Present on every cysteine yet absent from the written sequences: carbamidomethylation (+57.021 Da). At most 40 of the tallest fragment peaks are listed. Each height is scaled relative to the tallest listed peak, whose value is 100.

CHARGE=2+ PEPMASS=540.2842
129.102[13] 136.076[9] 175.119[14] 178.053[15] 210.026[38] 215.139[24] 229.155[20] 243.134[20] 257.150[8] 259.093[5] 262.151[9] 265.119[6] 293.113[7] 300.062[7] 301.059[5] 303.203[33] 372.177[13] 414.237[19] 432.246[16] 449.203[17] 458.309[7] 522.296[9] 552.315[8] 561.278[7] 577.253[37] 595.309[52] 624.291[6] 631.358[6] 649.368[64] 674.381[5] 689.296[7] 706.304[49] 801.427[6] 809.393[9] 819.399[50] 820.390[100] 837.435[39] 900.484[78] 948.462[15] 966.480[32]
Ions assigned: y2 +K[+27.9949]K (303.20); y3 +E (432.25); y4 +Y (595.31); y6 +EL (837.44); y7 +E (966.48); b2 +IE (243.13); b3 +E (372.18); y1-H2O (129.10); y3-H2O (414.24); y7-H2O (948.46); a2 (215.14); int(YEK[+27.9949]) (449.20); immonium Y (136.08)
Proposed peptide: IEELYEK[+27.9949]K - 0.85 or something else - 0.15
PTMs: formylation on K7
Molecular formula: C49H78N10O17
Theoretical neutral mass: 1078.5546 Da
Backbone bonds with an ion: 6 of 7
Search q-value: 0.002
Neutral mass: 1078.554 Da

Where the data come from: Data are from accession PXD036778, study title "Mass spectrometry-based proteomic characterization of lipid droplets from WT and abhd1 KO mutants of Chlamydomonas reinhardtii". This sample is of Chlamydomonas reinhardtii origin. Sample conditions: material: isolated lipid droplets; treatment: nitrogen starvation; genotype: abhd1-1 knockout. The protein sample was treated with trypsin for digestion. The measurements were made on Q Exactive HF.